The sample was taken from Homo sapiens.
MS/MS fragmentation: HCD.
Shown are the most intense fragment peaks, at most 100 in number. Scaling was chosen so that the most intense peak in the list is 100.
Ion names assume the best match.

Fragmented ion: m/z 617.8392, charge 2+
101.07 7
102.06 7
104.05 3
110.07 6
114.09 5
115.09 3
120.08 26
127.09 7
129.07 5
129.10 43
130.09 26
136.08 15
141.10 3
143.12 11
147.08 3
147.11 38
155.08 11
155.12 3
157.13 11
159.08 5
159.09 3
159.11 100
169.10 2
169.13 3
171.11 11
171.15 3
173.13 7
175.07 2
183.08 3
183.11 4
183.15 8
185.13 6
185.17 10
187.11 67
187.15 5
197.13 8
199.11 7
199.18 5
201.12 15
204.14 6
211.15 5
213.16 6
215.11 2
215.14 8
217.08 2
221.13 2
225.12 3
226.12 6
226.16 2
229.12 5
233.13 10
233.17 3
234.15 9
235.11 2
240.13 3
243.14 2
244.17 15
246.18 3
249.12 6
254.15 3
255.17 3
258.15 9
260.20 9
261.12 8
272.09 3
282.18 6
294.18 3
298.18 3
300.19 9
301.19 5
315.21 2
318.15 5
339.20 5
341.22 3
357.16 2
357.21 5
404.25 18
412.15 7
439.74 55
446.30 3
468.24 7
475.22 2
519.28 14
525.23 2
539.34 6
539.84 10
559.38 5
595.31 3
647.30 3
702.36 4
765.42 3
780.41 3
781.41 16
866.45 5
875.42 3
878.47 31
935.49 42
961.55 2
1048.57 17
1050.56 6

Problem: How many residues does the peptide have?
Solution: The peptide is 12 residues long.

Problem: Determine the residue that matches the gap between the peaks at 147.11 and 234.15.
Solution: A difference of 87.04 is observed; it matches serine (S), residue mass 87.03.

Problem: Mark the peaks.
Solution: GP-CO internal at 127.09, y1-H2O at 129.10, y1-NH3 at 130.09, imm. Y at 136.08, LG-CO internal at 143.12, y1 at 147.11, GP internal at 155.08, a2 at 159.11, b2-H2O at 169.10, LG internal at 171.11, LS-CO internal at 173.13, LS-H2O internal at 183.11, VL-CO internal at 185.17, b2 at 187.11, LS internal at 201.12, VL internal at 213.16, VD internal at 215.11, PY-CO internal at 233.13, y2 at 234.15, GLS-H2O internal at 240.13, GLS internal at 258.15, PY internal at 261.12, b3-H2O at 282.18, b3 at 300.19, GPY internal at 318.15, b4-H2O at 339.20, b4 at 357.21, y4 at 404.25, y8++ at 439.74, y9++ at 468.24, PYVD internal at 475.22, y5 at 519.28, y7 at 781.41, y8 at 878.47, y9 at 935.49, y10 at 1048.57

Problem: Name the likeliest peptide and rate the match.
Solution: SVLGPYVDGLSK
Conf.: 99%

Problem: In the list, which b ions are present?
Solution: b2, b3 and b4.

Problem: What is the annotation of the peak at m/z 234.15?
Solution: m/z: 234.15 | Ion: y2 | Description: the last 2 residues (SK), charge 1+